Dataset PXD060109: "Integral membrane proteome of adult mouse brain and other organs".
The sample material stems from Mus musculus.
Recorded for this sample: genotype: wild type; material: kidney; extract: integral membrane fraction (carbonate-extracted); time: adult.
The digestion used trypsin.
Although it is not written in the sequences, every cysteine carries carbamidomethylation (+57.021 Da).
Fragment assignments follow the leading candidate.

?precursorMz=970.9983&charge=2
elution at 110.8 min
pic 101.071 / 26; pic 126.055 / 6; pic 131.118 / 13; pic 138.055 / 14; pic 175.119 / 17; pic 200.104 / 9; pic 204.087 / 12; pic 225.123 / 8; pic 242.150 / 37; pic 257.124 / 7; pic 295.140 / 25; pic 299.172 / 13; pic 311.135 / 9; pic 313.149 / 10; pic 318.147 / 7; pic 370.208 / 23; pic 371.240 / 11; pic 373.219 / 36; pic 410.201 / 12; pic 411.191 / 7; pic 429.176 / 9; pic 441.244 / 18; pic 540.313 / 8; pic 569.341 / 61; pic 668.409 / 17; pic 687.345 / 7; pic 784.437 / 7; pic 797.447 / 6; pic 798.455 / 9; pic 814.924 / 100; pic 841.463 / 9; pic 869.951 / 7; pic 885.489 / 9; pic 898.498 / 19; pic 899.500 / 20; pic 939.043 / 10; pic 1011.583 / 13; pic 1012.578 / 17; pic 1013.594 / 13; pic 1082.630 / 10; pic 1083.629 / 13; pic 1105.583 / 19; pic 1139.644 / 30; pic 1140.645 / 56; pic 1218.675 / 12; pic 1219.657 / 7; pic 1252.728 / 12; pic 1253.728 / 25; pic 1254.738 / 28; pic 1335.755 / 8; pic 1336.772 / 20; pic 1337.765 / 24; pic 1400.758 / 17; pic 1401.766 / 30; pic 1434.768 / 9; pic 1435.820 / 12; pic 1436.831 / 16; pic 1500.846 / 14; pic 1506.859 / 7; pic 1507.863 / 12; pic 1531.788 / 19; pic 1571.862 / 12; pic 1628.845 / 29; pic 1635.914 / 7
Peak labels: 175.119 -> y1; 371.240 -> y3; 784.437 -> y6; 885.489 -> y7; 1105.583 -> y9; 1218.675 -> y10; 1531.788 -> y13; 1628.845 -> y14; 814.924 -> y14 2+; 313.149 -> b3; 410.201 -> b4; 869.951 -> y15-H2O 2+; 295.140 -> b3-H2O; 101.071 -> imm(Q)
Proposed sequence: PSQPPSELGYTWNIPVR - confident
PTMs: none
Molecular formula: C89H133N23O26
Precursor error: +1.5 ppm
Bonds covered: 8 of 16
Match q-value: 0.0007
Species: Mus musculus
Observed mass: 1939.982 Da
Termini: one end was not made by the enzyme
Residues whose order the peaks leave open: P1-Q3, P5-E7, G9-Y10, W12-I14, P15-V16